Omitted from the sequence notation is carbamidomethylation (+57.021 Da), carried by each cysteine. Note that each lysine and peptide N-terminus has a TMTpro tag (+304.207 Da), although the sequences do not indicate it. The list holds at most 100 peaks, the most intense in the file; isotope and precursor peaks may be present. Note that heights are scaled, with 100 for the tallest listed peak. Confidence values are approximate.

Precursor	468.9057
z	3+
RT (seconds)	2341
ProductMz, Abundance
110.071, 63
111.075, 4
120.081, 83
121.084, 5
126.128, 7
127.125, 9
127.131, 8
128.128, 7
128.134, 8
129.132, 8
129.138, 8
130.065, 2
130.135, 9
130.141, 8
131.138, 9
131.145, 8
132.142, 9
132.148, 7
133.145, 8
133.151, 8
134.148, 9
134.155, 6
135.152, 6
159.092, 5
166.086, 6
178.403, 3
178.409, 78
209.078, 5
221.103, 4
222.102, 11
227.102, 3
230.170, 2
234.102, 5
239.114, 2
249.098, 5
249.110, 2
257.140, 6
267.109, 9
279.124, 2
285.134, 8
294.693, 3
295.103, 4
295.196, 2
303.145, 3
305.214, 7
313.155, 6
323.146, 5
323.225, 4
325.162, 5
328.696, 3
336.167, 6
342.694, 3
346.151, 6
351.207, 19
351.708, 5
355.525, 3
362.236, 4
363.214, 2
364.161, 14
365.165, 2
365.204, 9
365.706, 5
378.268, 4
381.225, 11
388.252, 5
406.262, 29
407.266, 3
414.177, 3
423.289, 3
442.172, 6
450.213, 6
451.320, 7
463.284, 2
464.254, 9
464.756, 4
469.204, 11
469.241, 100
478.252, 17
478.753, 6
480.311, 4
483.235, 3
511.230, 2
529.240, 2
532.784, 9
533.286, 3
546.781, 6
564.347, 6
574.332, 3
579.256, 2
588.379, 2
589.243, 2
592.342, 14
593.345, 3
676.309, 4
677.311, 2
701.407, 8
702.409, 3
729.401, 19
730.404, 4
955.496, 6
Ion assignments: 110.071 (H immonium), 111.075 (H immonium M+1), 120.081 (F immonium), 121.084 (F immonium M+1), 126.128 (reporter), 127.125 (reporter), 127.131 (reporter), 128.128 (reporter), 128.134 (reporter), 129.132 (reporter), 129.138 (reporter), 130.135 (reporter), 130.141 (reporter), 131.138 (reporter), 131.145 (reporter), 132.142 (reporter), 132.148 (reporter), 133.145 (reporter), 133.151 (reporter), 134.148 (reporter), 134.155 (reporter), 135.152 (reporter), 159.092 (W immonium), 166.086 (y1), 227.102 (internal PE), 239.114 (internal EH-CO), 249.098 (internal EH-H2O), 257.140 (internal HF-CO), 267.109 (internal EH), 285.134 (internal HF), 305.214 (intact tag), 313.155 (y2), 346.151 (internal HPE-H2O), 364.161 (internal HPE), 365.165 (internal HPE M+1), 365.204 (b3²⁺), 365.706 (b3²⁺ M+1), 378.268 (a1), 406.262 (b1), 407.266 (b1 M+1), 414.177 (internal EHF), 450.213 (y3), 478.252 (b5²⁺), 478.753 (b5²⁺ M+1), 511.230 (internal PEHF), 546.781 (b6²⁺), 564.347 (a2), 574.332 (b2-H2O), 579.256 (y4), 592.342 (b2), 593.345 (b2 M+1), 676.309 (y5), 677.311 (y5 M+1), 701.407 (a3), 702.409 (a3 M+1), 729.401 (b3), 730.404 (b3 M+1), 955.496 (b5)
Leading candidate: TWHPEHFF
Est. probability: 99%
Mods: only the fixed ones | Calculated monoisotopic mass: 1403.6947 Da | Error: +0.4 ppm | Share of listed intensity explained: 60% | Bonds covered: 7 of 7 | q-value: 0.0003 | Peptide ends: one end was not made by the enzyme

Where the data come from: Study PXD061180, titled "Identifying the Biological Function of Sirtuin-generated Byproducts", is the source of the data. Biological source: Homo sapiens. Conditions of this sample: strain: HCT116; material: cell lysate; extract: soluble fraction after 48-58 °C heat gradient; multiplexed treatments: water control, O-acetyl-ADP-ribose, ADP-ribose, nicotinamide, NAD, AMP (1 mM each). The sample was digested using trypsin. Which instrument and fragmentation? Orbitrap Fusion Lumos and HCD.